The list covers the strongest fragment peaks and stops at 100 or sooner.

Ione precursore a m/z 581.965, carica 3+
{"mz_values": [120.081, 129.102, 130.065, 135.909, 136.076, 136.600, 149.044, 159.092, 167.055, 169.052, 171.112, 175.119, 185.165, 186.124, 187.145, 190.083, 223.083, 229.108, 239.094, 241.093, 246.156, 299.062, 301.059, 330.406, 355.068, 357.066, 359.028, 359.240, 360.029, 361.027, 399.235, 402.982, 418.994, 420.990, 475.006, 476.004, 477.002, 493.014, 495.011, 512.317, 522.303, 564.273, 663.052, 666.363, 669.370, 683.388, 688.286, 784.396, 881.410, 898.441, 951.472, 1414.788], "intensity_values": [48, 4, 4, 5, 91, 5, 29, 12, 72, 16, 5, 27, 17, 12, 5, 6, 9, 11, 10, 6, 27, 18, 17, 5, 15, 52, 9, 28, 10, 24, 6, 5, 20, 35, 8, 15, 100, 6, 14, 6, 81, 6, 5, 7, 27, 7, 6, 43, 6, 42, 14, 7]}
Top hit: (+57.02)-KVNLGNYNDFYIAR
Conf.: fair
Alternatives: K(+57.02)VNLGNYNDFYIAR (speculative)
Positional isomers that this scan does not fully resolve.
Protein: Dipeptidyl-peptidase-4 (SAMN05444388_101522, A0A1M5GQZ5) | Observed mass: 1742.873 Da
Identified fragments under the best match: Imm-F 120.08, Imm-Y 136.08, int(LG) 171.11, y1 175.12, b1 186.12, y2 246.16, y3 359.24, b3 399.24, b4 512.32, y4 522.30, b6-NH3 666.36, y5 669.37, b6 683.39, y6 784.40, y7-NH3 881.41, y7 898.44

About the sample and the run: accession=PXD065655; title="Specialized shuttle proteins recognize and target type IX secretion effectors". Species: Flavobacterium johnsoniae. Sample details: strain: CJ1827 (streptomycin-resistant derivative of ATCC 17061); material: cell lysate; medium: Casitone Yeast Extract (CYE); extract: anti-GFP co-immunoprecipitation after DSSO cross-linking. Proteins were cut into peptides with trypsin. Acquired on Q Exactive Plus. Fragment peaks have been charge-reduced to 1+ wherever their charge could be determined.